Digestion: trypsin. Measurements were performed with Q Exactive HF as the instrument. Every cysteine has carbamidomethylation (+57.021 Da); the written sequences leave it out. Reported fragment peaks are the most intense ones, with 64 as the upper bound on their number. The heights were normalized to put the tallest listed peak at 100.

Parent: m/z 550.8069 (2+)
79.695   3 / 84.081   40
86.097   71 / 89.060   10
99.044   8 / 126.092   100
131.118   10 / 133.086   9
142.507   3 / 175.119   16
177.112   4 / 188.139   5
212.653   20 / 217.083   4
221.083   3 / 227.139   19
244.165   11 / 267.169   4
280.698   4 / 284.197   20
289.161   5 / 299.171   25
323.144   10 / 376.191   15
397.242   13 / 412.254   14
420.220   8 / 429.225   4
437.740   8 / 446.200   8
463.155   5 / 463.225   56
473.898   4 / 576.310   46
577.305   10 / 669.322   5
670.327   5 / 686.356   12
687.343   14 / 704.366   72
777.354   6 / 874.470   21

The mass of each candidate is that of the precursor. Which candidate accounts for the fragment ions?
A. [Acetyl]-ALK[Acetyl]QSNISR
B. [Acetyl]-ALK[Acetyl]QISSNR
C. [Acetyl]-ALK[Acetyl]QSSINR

B = [Acetyl]-ALK[Acetyl]QISSNR. In terms of matched b and y ions, the counts are 7 for A, 10 for B and 8 for C.

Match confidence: very strong
Assignments: y1 +R = 175.119, y2 +N = 289.161, y3 +S = 376.191, y4 +S = 463.225, y5 +I = 576.310, y6 +Q = 704.366, y7 +K[Acetyl] = 874.470, y7++ = 437.740, b2 +[Acetyl]-AL = 227.139, b3 +K[Acetyl] = 397.242, y4-NH3 = 446.200, y6-H2O = 686.356, y6-NH3 = 687.343, y7-NH3++ = 429.225, LK[Acetyl] internal = 284.197, K[Acetyl]Q internal = 299.171, LK[Acetyl]Q internal = 412.254, imm(L/I) = 86.097, imm(K(ac)-NH3) = 126.092